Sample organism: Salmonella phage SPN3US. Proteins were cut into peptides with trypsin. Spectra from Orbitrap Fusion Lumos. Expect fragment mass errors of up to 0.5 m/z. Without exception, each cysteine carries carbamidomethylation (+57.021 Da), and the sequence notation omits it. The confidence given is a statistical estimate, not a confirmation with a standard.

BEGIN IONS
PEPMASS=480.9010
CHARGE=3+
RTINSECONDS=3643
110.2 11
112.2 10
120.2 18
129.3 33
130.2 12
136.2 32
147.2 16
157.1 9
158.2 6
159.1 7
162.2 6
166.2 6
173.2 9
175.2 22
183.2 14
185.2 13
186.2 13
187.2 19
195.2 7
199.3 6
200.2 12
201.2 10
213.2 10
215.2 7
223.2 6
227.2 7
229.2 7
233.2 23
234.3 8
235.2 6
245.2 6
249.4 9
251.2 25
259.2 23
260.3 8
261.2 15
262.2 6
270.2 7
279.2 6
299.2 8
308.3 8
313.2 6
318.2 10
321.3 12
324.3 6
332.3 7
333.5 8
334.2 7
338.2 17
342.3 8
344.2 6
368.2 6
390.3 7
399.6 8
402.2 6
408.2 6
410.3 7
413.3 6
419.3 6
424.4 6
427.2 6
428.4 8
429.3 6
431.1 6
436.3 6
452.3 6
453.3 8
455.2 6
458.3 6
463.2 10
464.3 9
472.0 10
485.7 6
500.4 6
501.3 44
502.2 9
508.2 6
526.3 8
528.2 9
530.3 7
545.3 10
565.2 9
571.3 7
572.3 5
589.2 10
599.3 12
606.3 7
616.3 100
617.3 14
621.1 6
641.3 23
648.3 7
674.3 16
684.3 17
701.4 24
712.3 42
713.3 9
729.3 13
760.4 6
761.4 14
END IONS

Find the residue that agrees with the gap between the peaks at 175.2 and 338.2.
The difference is 163.0, which corresponds to tyrosine (Y), residue mass 163.1.

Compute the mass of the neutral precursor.
By the relation M = (m/z − 1.00728) × 3, M is 1439.681 Da.

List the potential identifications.
IHGFADAIDYYR
P(correct): 99%

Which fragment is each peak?
616.3: y4
501.3: y3
712.3: b7
136.2: imm. Y
251.2: b2 or y3++
641.3: b6
175.2: y1
120.2: imm. F
338.2: y2
617.3: y4 M+1
729.3: y5
599.3: y4-NH3
321.3: b6++
713.3: b7 M+1
502.2: y3 M+1
157.1: y1-H2O
526.3: b5
455.2: b4
458.3: y7++
223.2: a2

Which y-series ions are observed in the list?
y1, y2, y3, y4, y5 and y7.

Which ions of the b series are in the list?
b4, b5, b6 and b7.